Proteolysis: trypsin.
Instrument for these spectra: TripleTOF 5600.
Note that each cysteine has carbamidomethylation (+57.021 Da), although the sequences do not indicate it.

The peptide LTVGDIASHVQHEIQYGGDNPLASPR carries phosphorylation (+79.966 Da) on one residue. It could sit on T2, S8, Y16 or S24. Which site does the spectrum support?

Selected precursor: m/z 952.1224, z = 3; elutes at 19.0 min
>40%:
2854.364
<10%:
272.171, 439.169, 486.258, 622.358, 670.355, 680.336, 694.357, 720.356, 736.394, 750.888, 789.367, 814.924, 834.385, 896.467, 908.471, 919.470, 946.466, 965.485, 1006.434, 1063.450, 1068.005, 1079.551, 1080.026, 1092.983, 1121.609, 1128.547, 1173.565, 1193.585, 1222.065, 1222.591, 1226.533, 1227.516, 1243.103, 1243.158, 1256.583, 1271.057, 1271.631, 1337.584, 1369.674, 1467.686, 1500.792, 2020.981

The site is S24, and the peptide is written LTVGDIASHVQHEIQYGGDNPLAS[Phospho]PR. There is a fit between y7 at 834.385, b16²⁺ at 896.467 and y10 at 1063.450 and S24, and none between y7 at 834.385, b16²⁺ at 896.467 and y10 at 1063.450 and Y16. Supporting ion data: b15²⁺ at 814.924, y10 at 1063.450 and y11 at 1226.533. Fit: S24, not S8. The assignment to S24 agrees with b15²⁺ at 814.924, y10 at 1063.450 and y11 at 1226.533, while the assignment to T2 does not.

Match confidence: confident
Ion assignments: 272.171 = y2 | 439.169 = y3 | 486.258 = b5 | 622.358 = y6-H3PO4 | 694.357 = b13²⁺ | 720.356 = y6 | 750.888 = b14²⁺ | 814.924 = b15²⁺ | 834.385 = y7 | 896.467 = b16²⁺ | 908.471 = y9-H3PO4 | 919.470 = parent-H3PO4³⁺ | 965.485 = y10-H3PO4 | 1006.434 = y9 | 1063.450 = y10 | 1068.005 = b20²⁺ | 1092.983 = y19²⁺ | 1121.609 = b11 | 1128.547 = y11-H3PO4 | 1193.585 = y22-H3PO4²⁺ | 1226.533 = y11 | 1243.103 = b24-H3PO4²⁺ | 1256.583 = y12-H3PO4 | 1271.057 = y23²⁺ | 1271.631 = y24-H3PO4²⁺ | 1369.674 = b13-H2O | 1467.686 = y13 | 1500.792 = b14 | 2020.981 = b19 | 2854.364 = parent